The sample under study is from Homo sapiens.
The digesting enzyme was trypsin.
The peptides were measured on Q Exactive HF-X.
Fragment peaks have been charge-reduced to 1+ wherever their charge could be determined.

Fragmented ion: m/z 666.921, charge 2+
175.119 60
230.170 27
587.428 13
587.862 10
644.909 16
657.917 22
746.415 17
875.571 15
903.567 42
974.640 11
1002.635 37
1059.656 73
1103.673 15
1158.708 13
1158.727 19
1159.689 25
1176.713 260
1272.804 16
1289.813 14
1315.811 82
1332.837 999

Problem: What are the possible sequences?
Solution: [TMT6plex]-K[TMT6plex]GSTAVGVR - secure

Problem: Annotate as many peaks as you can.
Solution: 175.119 -> y1, 230.170 -> tag ion, 587.428 -> b1, 657.917 -> p-H2O++, 746.415 -> y8, 875.571 -> a5, 903.567 -> b5, 974.640 -> a6, 1002.635 -> b6, 1059.656 -> b7, 1158.727 -> b8, 1332.837 -> p

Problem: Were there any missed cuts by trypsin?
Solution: Missed cleavage count: 1; located after K1.